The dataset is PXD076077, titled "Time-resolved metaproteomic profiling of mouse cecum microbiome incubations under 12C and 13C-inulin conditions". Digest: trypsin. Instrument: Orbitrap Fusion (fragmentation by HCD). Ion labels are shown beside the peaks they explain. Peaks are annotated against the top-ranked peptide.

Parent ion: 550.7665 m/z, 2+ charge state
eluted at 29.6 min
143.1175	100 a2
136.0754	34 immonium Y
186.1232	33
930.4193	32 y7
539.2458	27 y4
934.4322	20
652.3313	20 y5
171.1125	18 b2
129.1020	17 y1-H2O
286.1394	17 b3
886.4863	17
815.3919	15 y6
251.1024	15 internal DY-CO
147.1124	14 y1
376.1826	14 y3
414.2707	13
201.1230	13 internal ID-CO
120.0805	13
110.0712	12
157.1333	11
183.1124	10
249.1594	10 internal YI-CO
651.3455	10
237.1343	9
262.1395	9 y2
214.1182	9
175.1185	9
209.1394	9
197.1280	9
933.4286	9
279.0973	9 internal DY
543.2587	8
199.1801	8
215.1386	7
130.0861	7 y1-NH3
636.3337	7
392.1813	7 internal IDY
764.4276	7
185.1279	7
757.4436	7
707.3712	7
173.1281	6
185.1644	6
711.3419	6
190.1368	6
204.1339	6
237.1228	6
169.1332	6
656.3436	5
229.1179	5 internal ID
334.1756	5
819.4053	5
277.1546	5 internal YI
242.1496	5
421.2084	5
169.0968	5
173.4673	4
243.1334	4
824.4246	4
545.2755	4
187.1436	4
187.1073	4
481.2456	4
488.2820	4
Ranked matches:
* GIDYIYNDK	0.99
PTMs: none
Molecular formula: C50H73N11O17
Theoretical neutral mass: 1099.5186 Da
Mass error: -0.1 ppm
Matched intensity: 52%
Cleavages seen: 7 of 8
Neutral mass: 1099.518 Da